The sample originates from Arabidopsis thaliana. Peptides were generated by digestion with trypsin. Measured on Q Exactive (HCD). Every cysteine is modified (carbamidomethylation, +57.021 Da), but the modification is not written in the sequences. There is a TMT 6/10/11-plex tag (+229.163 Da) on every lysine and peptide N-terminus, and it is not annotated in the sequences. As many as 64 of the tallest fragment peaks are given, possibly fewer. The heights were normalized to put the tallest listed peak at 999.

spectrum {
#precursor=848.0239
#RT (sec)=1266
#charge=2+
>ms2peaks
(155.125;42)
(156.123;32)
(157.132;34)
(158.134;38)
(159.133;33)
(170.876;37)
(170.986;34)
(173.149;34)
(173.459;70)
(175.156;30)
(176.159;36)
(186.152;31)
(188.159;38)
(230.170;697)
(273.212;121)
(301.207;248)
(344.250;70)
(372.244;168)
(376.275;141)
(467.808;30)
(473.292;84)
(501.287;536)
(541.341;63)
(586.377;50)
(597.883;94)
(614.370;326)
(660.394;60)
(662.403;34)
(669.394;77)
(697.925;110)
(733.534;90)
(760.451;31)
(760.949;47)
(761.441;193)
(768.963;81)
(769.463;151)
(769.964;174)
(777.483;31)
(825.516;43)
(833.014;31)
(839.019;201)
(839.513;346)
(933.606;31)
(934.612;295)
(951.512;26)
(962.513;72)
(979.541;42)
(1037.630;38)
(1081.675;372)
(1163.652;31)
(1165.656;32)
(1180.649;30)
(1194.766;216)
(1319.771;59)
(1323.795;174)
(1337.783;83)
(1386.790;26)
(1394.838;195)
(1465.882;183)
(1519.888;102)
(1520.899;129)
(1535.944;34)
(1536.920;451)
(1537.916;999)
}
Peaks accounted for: {"230.170": "tag ion", "501.287": "b3", "1081.675": "y5", "839.513": "p-NH3++", "614.370": "b4", "934.612": "y4", "301.207": "b1", "1194.766": "y6", "839.019": "p-H2O++", "1394.838": "y8", "761.441": "b5", "1323.795": "y7", "372.244": "b2", "376.275": "y1", "273.212": "a1", "697.925": "y8++", "597.883": "y6++", "733.534": "y2", "473.292": "a3", "962.513": "b7", "344.250": "a2", "541.341": "y5++", "660.394": "b8++", "1319.771": "b8", "586.377": "a4", "662.403": "y7++", "467.808": "y4++"}
Candidate peptides:
1. AAEIFSNKK (almost certain, 99%)
Mods: only the fixed ones
Formula: C69[13C]12H134N15[15N]3O20
Precursor mass error: -0.2 ppm
Explained intensity: 60%
Cleavages seen: 7 of 8
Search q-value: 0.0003
Residues the ladder does not order: S6-N7